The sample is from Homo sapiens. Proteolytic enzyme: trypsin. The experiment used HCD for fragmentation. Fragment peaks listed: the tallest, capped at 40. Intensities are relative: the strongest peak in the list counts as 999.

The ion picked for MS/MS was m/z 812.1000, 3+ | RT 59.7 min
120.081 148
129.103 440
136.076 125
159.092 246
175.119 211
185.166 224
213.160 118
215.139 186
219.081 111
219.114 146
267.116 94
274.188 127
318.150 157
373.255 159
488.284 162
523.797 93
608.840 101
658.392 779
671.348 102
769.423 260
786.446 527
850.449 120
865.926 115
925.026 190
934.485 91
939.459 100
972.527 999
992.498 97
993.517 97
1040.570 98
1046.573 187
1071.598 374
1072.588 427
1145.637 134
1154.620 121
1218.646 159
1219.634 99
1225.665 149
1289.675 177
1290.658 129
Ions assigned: 136.076 (immonium Y) | 159.092 (immonium W) | 175.119 (y1) | 185.166 (a2) | 213.160 (b2) | 219.081 (internal AM[+15.9949]) | 274.188 (y2) | 318.150 (internal VAM[+15.9949]) | 373.255 (y3) | 488.284 (y4) | 523.797 (b10 2+) | 608.840 (b12 2+) | 658.392 (y6) | 769.423 (y7-NH3) | 786.446 (y7) | 850.449 (b8) | 972.527 (y8) | 1046.573 (b10) | 1071.598 (y9) | 1145.637 (b11) | 1218.646 (y10) | 1225.665 (y11-CH4SO) | 1289.675 (y11)
Assignment: LVKYMASGPVVAM[+15.9949]VWQGLDVVR
Probability: 90%
Close rivals: none
Calculated mass: 2433.2912 Da | Explained intensity: 68% | From protein: Nucleoside diphosphate kinase 3 (NME3, Q13232) | Residues: 81-102 | Order not fixed by the main ion series: L1-V2, K3-G8, P9-V10, G17-L18